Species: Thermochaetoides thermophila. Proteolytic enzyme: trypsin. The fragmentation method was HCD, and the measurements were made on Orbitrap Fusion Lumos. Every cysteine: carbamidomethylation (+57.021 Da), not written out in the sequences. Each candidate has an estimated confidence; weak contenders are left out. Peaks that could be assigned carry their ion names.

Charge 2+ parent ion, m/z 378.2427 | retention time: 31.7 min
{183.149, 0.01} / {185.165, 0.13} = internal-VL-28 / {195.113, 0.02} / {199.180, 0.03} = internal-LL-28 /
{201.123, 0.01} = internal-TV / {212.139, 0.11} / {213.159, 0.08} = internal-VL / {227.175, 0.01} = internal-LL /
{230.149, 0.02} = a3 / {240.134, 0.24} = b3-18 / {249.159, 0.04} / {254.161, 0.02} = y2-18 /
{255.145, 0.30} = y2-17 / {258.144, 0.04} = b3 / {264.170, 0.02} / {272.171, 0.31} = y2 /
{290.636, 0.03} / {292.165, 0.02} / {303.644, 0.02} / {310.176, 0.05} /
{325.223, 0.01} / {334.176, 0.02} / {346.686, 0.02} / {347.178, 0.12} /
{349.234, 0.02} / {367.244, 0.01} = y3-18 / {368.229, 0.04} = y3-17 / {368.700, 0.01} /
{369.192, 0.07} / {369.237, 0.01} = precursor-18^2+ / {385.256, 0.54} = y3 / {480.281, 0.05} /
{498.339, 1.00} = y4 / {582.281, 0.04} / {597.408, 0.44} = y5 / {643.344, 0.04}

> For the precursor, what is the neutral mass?
Neutral mass: 754.471 Da; formula: (m/z − 1.00728) × 2.

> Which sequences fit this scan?
GTVLLPR [firm]

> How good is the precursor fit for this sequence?
Error in ppm: +1.0 (calculated m/z 378.2423).

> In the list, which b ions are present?
b3.